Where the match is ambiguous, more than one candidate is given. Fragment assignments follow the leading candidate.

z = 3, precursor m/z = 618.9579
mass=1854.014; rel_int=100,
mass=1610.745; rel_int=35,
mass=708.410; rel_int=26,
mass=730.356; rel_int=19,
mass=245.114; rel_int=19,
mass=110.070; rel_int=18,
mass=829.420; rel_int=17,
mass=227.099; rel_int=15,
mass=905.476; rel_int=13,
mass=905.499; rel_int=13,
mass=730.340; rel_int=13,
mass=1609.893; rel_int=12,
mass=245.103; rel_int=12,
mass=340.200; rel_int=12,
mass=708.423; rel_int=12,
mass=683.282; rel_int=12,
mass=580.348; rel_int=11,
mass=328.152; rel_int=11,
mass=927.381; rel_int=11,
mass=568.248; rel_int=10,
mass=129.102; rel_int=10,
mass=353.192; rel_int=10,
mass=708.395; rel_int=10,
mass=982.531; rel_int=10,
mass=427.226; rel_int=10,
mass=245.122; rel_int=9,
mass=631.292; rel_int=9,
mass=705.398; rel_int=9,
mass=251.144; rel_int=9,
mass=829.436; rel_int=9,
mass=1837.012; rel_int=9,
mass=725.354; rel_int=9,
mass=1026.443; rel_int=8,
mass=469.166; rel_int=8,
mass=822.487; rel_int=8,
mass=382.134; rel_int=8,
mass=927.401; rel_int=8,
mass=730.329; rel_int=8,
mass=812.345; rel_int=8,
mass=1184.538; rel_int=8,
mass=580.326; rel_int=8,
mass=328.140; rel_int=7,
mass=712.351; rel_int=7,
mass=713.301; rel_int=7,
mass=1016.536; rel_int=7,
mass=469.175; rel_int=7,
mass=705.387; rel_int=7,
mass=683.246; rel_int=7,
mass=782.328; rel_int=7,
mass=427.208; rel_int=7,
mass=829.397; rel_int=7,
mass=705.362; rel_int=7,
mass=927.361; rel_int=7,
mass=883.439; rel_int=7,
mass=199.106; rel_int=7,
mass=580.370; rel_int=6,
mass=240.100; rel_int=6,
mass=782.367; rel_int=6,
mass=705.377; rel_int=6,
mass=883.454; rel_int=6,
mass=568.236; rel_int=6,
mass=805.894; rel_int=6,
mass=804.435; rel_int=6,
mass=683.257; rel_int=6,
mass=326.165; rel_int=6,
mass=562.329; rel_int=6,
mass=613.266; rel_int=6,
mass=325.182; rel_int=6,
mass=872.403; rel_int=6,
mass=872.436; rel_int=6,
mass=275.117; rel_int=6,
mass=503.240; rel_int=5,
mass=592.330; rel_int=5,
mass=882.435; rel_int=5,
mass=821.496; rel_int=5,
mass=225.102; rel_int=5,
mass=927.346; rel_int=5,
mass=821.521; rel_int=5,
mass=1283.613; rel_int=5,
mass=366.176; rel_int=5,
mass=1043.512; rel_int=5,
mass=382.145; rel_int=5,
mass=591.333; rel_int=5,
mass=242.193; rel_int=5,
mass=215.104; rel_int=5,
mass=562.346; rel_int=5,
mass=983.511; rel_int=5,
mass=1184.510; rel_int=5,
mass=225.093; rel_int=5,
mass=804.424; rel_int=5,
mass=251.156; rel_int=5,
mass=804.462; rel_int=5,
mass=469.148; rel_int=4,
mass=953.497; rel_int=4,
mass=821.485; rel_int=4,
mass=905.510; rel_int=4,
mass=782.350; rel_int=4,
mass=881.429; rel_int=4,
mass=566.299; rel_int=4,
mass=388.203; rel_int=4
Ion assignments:
245.114 → y2
713.301 → y6
812.345 → y7
927.361 → y8
1026.443 → y9
199.106 → b2
328.152 → b3
427.226 → b4
631.292 → b6
730.340 → b7
829.420 → b8
1043.512 → b10
1610.745 → b15
805.894 → b15^2+
227.099 → y2-H2O
712.351 → b7-H2O
613.266 → p-NH3^3+
382.134 → int HED
469.166 → int SHED
110.070 → imm. H
Potential peptides: {"TPEVTCVVVDVSHEDPE": 0.99}
Mods: none
Calculated mass: 1853.8353 Da
Precursor error: +8.9 ppm
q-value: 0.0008
Precursor neutral mass: 1853.852 Da
Stretches of unproven order: T1-P2, T5-C6, S12-D15, P16-E17

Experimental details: Sample species: Homo sapiens. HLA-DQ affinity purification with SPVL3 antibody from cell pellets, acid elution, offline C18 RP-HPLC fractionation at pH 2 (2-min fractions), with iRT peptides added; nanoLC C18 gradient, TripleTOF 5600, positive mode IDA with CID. Recorded for this sample: run type: fraction series; strain: IHW09075; material: HLA-homozygous B lymphoblastoid cells; medium: RPMI with 15% fetal bovine serum and sodium pyruvate; extract: HLA-DQ-bound peptides (SPVL3 antibody affinity eluate); fraction: RP-HPLC fraction 22. Was there a digestion step? No, the peptides were measured without protease treatment. What were the spectra measured on? TripleTOF 5600.